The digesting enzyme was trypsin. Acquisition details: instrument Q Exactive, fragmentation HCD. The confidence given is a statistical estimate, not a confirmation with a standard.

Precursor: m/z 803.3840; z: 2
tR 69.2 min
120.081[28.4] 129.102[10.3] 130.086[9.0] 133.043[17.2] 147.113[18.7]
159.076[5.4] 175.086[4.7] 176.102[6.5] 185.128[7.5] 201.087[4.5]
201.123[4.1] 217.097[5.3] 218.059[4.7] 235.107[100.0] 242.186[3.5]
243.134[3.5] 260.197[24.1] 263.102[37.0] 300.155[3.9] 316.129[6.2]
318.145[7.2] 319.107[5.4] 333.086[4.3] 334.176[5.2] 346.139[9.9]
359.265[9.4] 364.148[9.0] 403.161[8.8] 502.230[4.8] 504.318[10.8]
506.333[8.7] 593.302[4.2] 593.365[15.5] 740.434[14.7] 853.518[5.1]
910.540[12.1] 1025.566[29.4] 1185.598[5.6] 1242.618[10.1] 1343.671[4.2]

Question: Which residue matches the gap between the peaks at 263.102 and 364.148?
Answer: The gap comes to 101.046. The residue that fits is threonine (T), residue mass 101.048.

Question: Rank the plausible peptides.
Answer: DFTGC(+57.02)N(+0.98)GLFSFVLK, probability 99%

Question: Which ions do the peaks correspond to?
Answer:
Imm-F	120.081
y1-H2O	129.102
y1-NH3	130.086
Imm-C(cam)	133.043
y1	147.113
int(TG)	159.076
int(GC(+57.02))	218.059
a2	235.107
y2-H2O	242.186
y2	260.197
b2	263.102
int(TGC(+57.02))	319.107
int(GC(+57.02)N(+0.98))	333.086
int(SFV)	334.176
b3-H2O	346.139
y3	359.265
b3	364.148
b4-H2O	403.161
y4	506.333
y10(2+)	593.302
y5	593.365
y6	740.434
y7	853.518
y8	910.540
y9	1025.566
y10	1185.598
y11	1242.618
y12	1343.671

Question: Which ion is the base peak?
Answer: The signal at m/z 235.107 corresponds to a2, namely the first 2 residues (DF), charge 1+, minus CO.

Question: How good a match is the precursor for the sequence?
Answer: A theoretical m/z of 803.3845 puts the error at -0.6 ppm.